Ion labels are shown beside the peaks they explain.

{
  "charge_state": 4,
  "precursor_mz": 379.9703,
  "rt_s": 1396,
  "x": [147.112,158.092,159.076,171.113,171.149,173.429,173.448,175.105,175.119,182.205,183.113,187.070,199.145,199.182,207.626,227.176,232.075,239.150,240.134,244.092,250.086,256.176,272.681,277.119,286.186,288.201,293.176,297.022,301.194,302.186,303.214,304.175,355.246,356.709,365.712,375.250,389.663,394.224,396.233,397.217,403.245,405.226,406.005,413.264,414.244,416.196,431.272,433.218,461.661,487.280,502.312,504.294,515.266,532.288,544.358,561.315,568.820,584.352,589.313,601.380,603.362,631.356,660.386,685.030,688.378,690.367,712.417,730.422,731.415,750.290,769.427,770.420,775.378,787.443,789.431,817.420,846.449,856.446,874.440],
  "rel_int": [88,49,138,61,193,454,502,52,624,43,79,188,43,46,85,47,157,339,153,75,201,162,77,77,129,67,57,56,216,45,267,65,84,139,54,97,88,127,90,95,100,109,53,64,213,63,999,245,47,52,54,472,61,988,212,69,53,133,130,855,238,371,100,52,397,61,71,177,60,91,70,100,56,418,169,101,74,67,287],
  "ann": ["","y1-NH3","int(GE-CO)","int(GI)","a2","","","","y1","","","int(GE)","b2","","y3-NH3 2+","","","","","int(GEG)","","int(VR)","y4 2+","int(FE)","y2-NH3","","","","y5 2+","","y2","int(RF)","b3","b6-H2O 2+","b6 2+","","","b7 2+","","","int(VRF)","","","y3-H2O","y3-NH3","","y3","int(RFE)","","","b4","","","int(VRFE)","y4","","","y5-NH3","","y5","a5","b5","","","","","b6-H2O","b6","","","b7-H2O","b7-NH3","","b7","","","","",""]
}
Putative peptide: VVRFEVGEGIQKR
Posterior probability: 99%
Bond coverage: 11 of 12
Order not shown by the fragments: none

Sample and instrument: organism=Clostridioides difficile 630. Sample conditions: strain: 630; material: cell lysate; extract: RNA-bait pull-down eluate (streptavidin beads). Peptides were produced with trypsin as the protease. Instrument: Orbitrap Fusion, HCD.